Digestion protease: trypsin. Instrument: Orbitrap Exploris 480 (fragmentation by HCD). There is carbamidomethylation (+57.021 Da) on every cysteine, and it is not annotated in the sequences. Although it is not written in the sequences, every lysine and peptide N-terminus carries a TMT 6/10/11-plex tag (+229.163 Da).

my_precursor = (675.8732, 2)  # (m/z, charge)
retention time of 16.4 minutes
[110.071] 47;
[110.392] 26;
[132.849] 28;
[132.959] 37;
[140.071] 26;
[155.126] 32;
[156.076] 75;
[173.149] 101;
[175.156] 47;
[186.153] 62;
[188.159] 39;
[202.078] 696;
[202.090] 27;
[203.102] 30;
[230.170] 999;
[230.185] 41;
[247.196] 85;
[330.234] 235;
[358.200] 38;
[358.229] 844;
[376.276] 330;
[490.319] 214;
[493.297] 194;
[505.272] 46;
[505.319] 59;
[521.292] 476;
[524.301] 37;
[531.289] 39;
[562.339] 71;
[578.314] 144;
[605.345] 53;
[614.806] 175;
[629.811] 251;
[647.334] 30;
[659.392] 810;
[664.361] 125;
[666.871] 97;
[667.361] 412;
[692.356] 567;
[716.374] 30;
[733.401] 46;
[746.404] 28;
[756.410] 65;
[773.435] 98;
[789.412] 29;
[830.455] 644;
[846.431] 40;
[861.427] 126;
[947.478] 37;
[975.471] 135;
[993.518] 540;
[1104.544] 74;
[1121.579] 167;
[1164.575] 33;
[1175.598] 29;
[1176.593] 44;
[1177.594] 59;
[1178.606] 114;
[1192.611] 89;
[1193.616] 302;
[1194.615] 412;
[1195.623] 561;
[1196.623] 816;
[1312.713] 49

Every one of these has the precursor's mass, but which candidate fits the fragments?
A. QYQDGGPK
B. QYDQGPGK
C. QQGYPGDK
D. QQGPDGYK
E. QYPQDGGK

QYPQDGGK, candidate E. Matched fragment ions of the b and y series: 6 for A, 6 for B, 4 for C, 4 for D and 11 for E.

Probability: 99%
Fragment annotation:
230.170: intact tag
330.234: a1
358.200: y5-H2O^2
358.229: b1
376.276: y1
490.319: y3
493.297: a2
521.292: b2
605.345: y4
666.871: prec-H2O^2
667.361: prec-NH3^2
716.374: y5-NH3
733.401: y5
746.404: b4
830.455: y6
861.427: b5
947.478: a7
975.471: b7
993.518: y7